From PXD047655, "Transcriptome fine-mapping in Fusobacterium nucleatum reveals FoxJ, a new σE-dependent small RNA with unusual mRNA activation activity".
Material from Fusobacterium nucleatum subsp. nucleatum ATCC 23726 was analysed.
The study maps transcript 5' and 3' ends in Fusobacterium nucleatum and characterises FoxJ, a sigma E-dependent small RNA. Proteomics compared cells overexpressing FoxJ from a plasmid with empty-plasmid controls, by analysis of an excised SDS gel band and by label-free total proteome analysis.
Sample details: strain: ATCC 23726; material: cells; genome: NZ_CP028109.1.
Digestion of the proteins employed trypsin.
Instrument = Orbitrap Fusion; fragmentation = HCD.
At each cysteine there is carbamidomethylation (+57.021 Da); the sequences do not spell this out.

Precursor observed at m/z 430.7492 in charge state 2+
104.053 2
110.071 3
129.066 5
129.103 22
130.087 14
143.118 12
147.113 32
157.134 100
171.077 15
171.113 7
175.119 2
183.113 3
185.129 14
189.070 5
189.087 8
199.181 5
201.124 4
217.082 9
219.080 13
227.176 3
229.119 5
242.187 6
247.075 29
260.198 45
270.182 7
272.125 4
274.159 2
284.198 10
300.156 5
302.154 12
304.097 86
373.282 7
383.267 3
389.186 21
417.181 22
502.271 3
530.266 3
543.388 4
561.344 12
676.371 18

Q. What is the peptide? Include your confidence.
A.
1. ALDMGIIK	0.99

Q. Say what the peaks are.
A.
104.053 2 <imm M>
110.071 3 <n/a>
129.066 5 <n/a>
129.103 22 <y1-H2O>
130.087 14 <y1-NH3>
143.118 12 <internal-GI-CO>
147.113 32 <y1>
157.134 100 <a2>
171.077 15 <n/a>
171.113 7 <internal-GI>
175.119 2 <n/a>
183.113 3 <n/a>
185.129 14 <b2>
189.070 5 <internal-MG>
189.087 8 <n/a>
199.181 5 <internal-II-CO>
201.124 4 <internal-LD-CO>
217.082 9 <n/a>
219.080 13 <internal-DM-CO>
227.176 3 <internal-II>
229.119 5 <internal-LD>
242.187 6 <y2-H2O>
247.075 29 <internal-DM>
260.198 45 <y2>
270.182 7 <n/a>
272.125 4 <n/a>
274.159 2 <n/a>
284.198 10 <internal-GII>
300.156 5 <b3>
302.154 12 <internal-MGI>
304.097 86 <internal-DMG>
373.282 7 <y3>
383.267 3 <n/a>
389.186 21 <n/a>
417.181 22 <internal-LDMG>
502.271 3 <n/a>
530.266 3 <n/a>
543.388 4 <n/a>
561.344 12 <y5>
676.371 18 <y6>

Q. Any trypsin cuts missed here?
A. Count: 0.

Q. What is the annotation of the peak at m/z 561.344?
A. The identity of the m/z 561.344 peak is y5: the last 5 residues (MGIIK), charge 1+.